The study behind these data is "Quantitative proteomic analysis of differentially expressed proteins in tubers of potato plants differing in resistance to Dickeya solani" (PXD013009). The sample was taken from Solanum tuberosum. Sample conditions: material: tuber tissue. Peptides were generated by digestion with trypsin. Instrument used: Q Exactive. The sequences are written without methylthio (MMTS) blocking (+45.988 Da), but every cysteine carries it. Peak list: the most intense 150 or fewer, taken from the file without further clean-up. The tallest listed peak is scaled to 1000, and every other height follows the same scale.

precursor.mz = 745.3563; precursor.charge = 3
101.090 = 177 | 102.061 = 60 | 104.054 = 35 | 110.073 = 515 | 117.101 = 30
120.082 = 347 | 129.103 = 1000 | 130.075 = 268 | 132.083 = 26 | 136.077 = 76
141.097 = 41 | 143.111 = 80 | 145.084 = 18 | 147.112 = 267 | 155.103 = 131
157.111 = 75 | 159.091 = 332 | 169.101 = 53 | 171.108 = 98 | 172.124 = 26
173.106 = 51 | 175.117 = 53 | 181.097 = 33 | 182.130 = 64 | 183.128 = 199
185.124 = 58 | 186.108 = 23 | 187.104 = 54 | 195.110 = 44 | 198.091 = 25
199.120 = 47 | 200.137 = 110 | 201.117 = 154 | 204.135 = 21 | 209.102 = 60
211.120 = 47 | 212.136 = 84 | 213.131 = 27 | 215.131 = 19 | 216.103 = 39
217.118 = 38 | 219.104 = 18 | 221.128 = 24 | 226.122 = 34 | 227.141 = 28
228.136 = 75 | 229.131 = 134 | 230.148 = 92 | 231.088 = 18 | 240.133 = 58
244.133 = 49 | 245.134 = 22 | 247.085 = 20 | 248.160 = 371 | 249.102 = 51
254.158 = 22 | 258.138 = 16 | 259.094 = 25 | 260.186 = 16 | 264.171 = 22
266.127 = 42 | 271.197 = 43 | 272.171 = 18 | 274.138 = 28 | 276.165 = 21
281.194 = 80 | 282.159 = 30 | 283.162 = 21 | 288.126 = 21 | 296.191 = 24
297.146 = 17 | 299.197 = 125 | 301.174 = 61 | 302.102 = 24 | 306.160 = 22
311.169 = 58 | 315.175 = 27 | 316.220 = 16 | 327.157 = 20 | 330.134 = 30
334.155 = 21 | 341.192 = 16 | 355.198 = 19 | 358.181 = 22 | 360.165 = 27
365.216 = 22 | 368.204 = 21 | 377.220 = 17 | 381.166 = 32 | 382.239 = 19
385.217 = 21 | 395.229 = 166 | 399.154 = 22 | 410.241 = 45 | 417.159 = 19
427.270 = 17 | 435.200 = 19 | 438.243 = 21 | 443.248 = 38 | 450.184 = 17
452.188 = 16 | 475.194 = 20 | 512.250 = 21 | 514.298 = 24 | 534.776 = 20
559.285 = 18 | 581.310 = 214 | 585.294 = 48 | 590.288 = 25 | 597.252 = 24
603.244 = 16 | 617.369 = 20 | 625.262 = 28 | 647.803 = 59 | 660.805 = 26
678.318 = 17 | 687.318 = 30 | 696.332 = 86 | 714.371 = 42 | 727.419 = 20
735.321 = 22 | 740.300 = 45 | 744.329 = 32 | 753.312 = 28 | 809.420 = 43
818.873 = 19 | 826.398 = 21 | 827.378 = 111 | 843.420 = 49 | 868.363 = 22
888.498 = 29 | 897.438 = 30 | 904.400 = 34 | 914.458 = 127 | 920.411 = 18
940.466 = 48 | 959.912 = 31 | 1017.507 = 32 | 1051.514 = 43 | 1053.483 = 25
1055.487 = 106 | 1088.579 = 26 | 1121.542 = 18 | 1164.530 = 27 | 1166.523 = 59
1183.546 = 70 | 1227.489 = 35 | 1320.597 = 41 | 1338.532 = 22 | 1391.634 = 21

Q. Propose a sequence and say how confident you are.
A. KAVQSAEEAHQDMLDWFTK
P(correct): 99%

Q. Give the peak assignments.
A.
  147.112 y(1)+
  248.160 y(2)+
  395.229 y(3)+
  581.310 y(4)+
  696.332 y(5)+
  809.420 y(6)+
  940.466 y(7)+
  1055.487 y(8)+
  1183.546 y(9)+
  1320.597 y(10)+
  660.805 y(10)++
  1391.634 y(11)+
  904.400 y(15)++
  1053.483 y(18)++
  200.137 b(2)+
  427.270 b(4)+
  514.298 b(5)+
  714.371 b(7)+
  843.420 b(8)+
  914.458 b(9)+
  1051.514 b(10)+
  590.288 b(11)++
  647.803 b(12)++
  827.378 b(15)++
  920.411 b(16)++
  129.103 y(1)-H2O+
  230.148 y(2)-H2O+
  377.220 y(3)-H2O+
  678.318 y(5)-H2O+
  1166.523 y(9)-NH3+
  687.318 y(11)-H2O++
  959.912 y(16)-NH3++
  182.130 b(2)-H2O+
  281.194 b(3)-H2O+
  410.241 b(4)-NH3+
  826.398 b(8)-NH3+
  897.438 b(9)-NH3+
  818.873 b(15)-NH3++
  209.102 int(AH)
  228.136 int(VQ)
  259.094 int(EE)
  266.127 int(HQ)
  306.160 int(WF-CO)
  334.155 int(WF)
  417.159 int(SAEE)
  435.200 int(WFT)
  452.188 int(AHQD)
  104.054 M immonium
  110.073 H immonium
  120.082 F immonium
  159.091 W immonium

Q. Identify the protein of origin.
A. Dienelactone hydrolase domain-containing protein (KY290_038449, A0ABQ7U0D9), residues 218 to 236 (not unique: other genes encoding it, 4).

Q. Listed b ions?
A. b2, b4, b5, b7, b8, b9, b10, b11, b12, b15 and b16.

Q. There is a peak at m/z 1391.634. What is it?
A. You are looking at y(11)+ at m/z 1391.634, which corresponds to the last 11 residues (AHQDMLDWFTK), charge 1+.